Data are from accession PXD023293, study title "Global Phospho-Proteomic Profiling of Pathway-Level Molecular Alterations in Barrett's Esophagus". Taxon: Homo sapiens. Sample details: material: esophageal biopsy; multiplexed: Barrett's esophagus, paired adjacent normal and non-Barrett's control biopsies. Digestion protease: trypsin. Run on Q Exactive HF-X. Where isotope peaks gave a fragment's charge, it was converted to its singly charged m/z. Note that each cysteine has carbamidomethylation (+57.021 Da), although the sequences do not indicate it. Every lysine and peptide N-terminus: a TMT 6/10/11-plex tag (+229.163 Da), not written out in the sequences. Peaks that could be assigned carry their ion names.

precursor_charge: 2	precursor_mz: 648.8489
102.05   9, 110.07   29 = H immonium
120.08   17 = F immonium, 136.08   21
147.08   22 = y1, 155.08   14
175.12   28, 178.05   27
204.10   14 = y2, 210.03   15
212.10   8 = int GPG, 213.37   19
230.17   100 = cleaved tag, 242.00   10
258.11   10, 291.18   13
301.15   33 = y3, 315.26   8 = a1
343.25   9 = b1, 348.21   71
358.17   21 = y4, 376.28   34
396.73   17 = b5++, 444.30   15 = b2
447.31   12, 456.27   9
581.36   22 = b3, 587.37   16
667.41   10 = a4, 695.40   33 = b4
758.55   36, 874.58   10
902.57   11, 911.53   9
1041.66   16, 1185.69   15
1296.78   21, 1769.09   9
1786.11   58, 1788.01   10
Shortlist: {"ITHNPFGPGQ": "99%"}
Chemical formula: C56[13C]4H90N15[15N]O16
Error: +0.6 ppm
Intensity explained: 41%
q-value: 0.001
From protein: Galectin-4 (LGALS4, P56470)
Peptide ends: one end was not made by the enzyme
Stretches of unproven order: none